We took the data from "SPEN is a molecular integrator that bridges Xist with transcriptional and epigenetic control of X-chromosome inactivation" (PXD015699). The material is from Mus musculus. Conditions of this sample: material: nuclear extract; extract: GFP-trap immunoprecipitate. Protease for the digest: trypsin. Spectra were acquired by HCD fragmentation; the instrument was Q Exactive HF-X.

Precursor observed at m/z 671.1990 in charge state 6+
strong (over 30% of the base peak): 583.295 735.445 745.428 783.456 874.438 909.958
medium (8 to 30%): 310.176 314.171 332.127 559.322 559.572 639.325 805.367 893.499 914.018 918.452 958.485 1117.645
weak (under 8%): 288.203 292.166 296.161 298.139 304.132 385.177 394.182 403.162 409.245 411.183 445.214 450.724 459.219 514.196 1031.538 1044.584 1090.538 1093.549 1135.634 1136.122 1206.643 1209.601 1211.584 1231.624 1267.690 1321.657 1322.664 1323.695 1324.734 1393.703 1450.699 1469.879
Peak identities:
310.18	y2 +YK
409.25	y3 +V
1469.88	y12
735.45	y12(2+)
1117.65	y19(2+)
745.43	y19(3+)
893.50	y23(3+)
459.22	b5
805.37	b9
918.45	b10 +L
1031.54	b11 +L
1231.62	b13 +EA
292.17	y2-H2O
394.18	b9-H2O(2+)
450.72	b10-H2O(2+)
296.16	internal PPT
314.17	internal LEA
332.13	internal LDC
403.16	internal ALDC
445.21	internal LDCI
Putative peptide: KDGSASGTTLLEALDCILPPTRPTDKPLRLPLQDVYK (prob. 0.90)
PTMs: none | Calculated mass: 4021.1558 Da | Precursor mass error: -1.4 ppm | Matched intensity: 44% | Bonds covered: 10 of 36 | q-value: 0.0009 | From protein: Elongation factor 1-alpha 1 (Eef1a1, P10126) | Protein's organism: Mus musculus | Neutral mass: 4021.150 Da